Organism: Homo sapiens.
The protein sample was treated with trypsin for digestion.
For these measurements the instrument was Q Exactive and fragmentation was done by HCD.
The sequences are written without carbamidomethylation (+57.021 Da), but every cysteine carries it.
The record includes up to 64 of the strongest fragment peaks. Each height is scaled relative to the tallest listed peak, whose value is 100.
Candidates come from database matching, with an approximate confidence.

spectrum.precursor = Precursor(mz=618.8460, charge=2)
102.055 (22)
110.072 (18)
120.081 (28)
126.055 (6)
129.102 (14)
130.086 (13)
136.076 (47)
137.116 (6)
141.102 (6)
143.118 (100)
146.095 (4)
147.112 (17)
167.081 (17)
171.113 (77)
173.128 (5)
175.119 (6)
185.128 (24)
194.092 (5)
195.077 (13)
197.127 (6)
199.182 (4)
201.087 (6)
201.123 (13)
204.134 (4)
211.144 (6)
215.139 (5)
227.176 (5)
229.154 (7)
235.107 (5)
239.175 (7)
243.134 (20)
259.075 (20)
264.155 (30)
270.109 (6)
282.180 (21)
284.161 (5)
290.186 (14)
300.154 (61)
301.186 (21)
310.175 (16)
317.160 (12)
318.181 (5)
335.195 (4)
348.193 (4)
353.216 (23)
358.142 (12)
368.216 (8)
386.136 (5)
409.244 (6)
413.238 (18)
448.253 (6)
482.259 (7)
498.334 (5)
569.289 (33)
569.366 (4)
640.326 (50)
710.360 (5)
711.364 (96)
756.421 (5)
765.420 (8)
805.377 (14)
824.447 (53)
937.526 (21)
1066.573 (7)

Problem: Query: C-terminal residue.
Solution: Arginine, written R.

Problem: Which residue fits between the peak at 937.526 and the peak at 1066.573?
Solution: The gap is 129.047, which matches glutamate (E), residue mass 129.043.

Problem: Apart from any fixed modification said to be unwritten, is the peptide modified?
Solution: Yes. Reportable: a heavy SILAC label on R12.

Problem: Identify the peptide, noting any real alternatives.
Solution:
* GLELLAASEAPR[Label:13C(6)15N(4)] 99%

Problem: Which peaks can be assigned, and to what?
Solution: {"143.118": "a2+", "711.364": "y7+", "171.113": "b2+", "300.154": "b3+", "824.447": "y8+", "640.326": "y6+", "569.289": "y5+", "185.128": "y1+", "353.216": "y3+", "102.055": "immonium E", "282.180": "y2+", "937.526": "y9+", "243.134": "internal LE", "413.238": "b4+", "482.259": "y4+", "1066.573": "y10+", "201.087": "internal EA", "227.176": "internal LL", "215.139": "internal LE-CO", "199.182": "internal LL-CO"}

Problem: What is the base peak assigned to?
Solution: At m/z 143.118 the ion is a2+, which denotes the first 2 residues (GL), charge 1+, minus CO.

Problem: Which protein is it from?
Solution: Active regulator of SIRT1 (RPS19BP1, Q86WX3), residues 9 to 20.

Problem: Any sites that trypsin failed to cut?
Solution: None.

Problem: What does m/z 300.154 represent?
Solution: That's b3+ at m/z 300.154, in other words the first 3 residues (GLE), charge 1+.